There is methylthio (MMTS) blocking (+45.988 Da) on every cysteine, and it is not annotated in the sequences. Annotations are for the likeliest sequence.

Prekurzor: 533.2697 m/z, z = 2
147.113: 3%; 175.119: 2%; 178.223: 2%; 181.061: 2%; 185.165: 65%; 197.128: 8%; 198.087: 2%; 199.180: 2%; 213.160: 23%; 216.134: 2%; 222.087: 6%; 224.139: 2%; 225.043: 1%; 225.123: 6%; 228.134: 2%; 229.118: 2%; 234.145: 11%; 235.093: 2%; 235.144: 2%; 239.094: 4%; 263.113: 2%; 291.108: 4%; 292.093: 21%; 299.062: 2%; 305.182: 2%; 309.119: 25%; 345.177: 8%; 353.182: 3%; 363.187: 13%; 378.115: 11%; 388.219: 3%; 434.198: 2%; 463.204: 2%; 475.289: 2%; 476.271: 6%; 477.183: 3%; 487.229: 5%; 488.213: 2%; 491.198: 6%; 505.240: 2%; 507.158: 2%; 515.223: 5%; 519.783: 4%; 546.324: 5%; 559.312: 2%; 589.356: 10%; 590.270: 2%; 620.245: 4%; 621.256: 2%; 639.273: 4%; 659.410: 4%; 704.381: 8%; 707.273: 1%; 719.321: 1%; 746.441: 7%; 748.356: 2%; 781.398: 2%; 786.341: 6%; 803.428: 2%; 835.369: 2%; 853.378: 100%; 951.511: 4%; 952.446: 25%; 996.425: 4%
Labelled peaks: y1 (147.11); a2 (185.17); b2 (213.16); y2-H2O (216.13); int DL (229.12); y2 (234.15); y3-H2O (345.18); y3 (363.19); int CDL (378.12); y4 (476.27); b4 (477.18); int CDLI (491.20); y5 (589.36); b5 (590.27); y6 (704.38); y7-H2O (835.37); y7 (853.38); y8 (952.45)
Putative IDs:
- IVCDLIESK	near certain, 99%
Theoretical neutral mass: 1064.5246 Da | Intensity explained: 63% | Bond coverage: 8 of 8 | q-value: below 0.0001 | From protein: Unconventional myosin-Ie (Myo1e, E9Q634) | Protein positions: 445-453 | Protein's organism: Mus musculus | Order not shown by the fragments: none

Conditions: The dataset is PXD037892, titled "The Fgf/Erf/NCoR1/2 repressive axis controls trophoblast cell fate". The sample is from Mus musculus. The sample: strain: TSGFP trophoblast stem cell line; material: trophoblast stem cells; genotype: Tbl1x-3xFlag overexpression; treatment: PD0325901; dose: 3 µM; extract: anti-FLAG co-immunoprecipitation of nuclear extract, on-bead digest; method: Orbitrap Fusion Lumos. Digested with trypsin. Peptides were fragmented with HCD.